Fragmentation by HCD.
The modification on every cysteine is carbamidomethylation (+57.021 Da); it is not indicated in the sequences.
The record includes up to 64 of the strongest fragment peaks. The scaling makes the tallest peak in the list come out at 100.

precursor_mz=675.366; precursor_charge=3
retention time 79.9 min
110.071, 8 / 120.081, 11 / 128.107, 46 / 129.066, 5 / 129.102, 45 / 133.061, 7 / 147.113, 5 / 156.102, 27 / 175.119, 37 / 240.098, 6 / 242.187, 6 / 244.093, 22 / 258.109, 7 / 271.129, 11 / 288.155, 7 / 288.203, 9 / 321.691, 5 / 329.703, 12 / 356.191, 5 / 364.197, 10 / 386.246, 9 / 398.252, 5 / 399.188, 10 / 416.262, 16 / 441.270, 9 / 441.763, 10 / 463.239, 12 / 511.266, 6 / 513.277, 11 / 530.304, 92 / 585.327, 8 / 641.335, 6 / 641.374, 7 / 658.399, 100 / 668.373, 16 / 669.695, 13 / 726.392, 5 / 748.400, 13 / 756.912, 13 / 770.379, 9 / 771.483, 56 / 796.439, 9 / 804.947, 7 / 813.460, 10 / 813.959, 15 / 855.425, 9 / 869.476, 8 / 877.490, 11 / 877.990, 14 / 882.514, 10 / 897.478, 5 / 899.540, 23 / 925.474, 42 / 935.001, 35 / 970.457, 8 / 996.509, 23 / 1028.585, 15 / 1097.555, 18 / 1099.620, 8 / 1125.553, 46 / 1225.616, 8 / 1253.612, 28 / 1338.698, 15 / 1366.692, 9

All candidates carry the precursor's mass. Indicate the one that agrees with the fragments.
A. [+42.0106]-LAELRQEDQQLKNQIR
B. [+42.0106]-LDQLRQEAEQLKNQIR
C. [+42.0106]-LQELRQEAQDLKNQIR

Option: B; peptide: [+42.0106]-LDQLRQEAEQLKNQIR. Matches (b and y ions) = 15 for A, 26 for B and 13 for C.

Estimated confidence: 99%
Peak assignments: {"y5": 658.399, "y4": 530.304, "y6": 771.483, "b9": 1125.553, "a1": 128.107, "b7": 925.474, "y1": 175.119, "y15²⁺": 935.001, "b10": 1253.612, "b1": 156.102, "y7": 899.540, "b8": 996.509, "internal DQ": 244.093, "a9": 1097.555, "b5": 668.373, "y3": 416.262, "y8": 1028.585, "a11": 1338.698, "y13²⁺ iso1": 813.959, "y14²⁺ iso1": 877.990, "prec-NH3³⁺": 669.695, "y12²⁺": 756.912, "y12-NH3²⁺": 748.400, "b7²⁺": 463.239, "y5²⁺": 329.703, "y14²⁺": 877.490, "y4-NH3": 513.277, "b2": 271.129, "y7-NH3²⁺": 441.763, "y13²⁺": 813.460, "y7-NH3": 882.514, "b3": 399.188, "b11": 1366.692, "b6": 796.439, "y6²⁺": 386.246, "y2": 288.203, "y9": 1099.620, "a10": 1225.616, "y14³⁺": 585.327, "y13-NH3²⁺": 804.947, "y5-NH3": 641.374, "internal QE": 258.109, "internal QE-H2O": 240.098, "internal LK": 242.187, "a7": 897.478, "internal NQI": 356.191, "y3-H2O": 398.252}